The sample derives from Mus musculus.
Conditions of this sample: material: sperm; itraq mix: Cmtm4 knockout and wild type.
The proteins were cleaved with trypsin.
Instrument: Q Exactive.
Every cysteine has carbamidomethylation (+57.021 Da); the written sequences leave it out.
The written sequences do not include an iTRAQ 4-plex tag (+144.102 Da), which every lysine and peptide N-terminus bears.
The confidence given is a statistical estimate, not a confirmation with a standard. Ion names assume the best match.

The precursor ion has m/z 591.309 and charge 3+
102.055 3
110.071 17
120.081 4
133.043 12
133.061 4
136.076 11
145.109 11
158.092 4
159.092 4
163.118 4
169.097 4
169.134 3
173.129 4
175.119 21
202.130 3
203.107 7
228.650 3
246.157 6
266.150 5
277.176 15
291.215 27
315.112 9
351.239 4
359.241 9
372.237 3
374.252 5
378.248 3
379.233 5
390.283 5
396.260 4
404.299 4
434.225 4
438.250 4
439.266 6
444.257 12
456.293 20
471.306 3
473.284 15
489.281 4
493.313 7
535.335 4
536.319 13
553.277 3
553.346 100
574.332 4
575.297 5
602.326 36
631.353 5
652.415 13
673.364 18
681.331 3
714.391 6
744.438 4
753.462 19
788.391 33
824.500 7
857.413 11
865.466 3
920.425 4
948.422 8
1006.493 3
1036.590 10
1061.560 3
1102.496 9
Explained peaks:
- 553.346: y5
- 602.326: b4
- 788.391: b6
- 175.119: y1
- 456.293: y4
- 753.462: y7
- 673.364: b5
- 277.176: y5^2
- 473.284: b3
- 652.415: y6
- 536.319: y5-NH3
- 133.043: imm C(cam)
- 145.109: intact tag
- 1102.496: b9-H2O
- 359.241: b2
- 948.422: b7
- 824.500: y8
- 246.157: b1
- 439.266: y4-NH3
- 266.150: internal PPA
- 379.233: internal PPAI
- 574.332: a4
- 169.097: internal PA
- 920.425: a7
- 158.092: y1-NH3
- 228.650: y4^2
- 102.055: imm E
Best candidate: TLNEADCATVPPAIR [0.99]
Mods: only the fixed ones; Theoretical neutral mass: 1770.9056 Da; Matched intensity: 65%; Protein's organism: Mus musculus